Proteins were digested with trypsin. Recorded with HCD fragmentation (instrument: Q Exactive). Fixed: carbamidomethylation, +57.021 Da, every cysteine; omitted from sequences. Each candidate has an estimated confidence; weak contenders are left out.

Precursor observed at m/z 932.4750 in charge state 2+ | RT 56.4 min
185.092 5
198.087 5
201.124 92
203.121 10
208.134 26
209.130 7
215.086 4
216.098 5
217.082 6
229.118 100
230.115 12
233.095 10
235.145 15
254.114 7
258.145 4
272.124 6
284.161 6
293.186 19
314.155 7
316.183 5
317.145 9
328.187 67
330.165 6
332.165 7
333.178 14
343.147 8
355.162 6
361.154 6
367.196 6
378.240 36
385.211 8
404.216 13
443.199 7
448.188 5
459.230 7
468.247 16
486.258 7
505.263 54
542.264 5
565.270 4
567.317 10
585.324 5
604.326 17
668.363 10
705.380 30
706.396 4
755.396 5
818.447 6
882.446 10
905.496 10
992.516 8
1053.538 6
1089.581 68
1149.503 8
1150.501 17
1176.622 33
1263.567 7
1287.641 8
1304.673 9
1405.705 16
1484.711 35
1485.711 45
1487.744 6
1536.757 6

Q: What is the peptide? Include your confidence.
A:
- DIVMTQSPSSLTVTAGEK - firm

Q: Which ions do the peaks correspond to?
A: 333.178 is y(3) +GEK, 404.216 is y(4) +A, 505.263 is y(5) +T, 604.326 is y(6) +V, 705.380 is y(7) +T, 905.496 is y(9) +SL, 992.516 is y(10) +S, 1089.581 is y(11) +P, 1176.622 is y(12) +S, 1304.673 is y(13) +Q, 1405.705 is y(14) +T, 1536.757 is y(15) +M, 229.118 is b(2) +DI, 328.187 is b(3) +V, 459.230 is b(4) +M, 258.145 is y(2)-18, 1287.641 is y(13)-17, 542.264 is b(5)-18, 201.124 is a(2), 185.092 is internal SP, 198.087 is internal QS-18, 215.086 is internal MT-18, 216.098 is internal QS, 230.115 is internal TQ, 233.095 is internal MT, 254.114 is internal SPS-18, 272.124 is internal SPS, 314.155 is internal VMT-18, 317.145 is internal TQS, 332.165 is internal VMT, 343.147 is internal MTQ-18, 361.154 is internal MTQ, 385.211 is internal PSSL, 448.188 is internal MTQS, 486.258 is internal PSSLT, 585.324 is internal PSSLTV

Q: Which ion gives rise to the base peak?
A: That peak, m/z 229.118, is b(2): the first 2 residues (DI), charge 1+.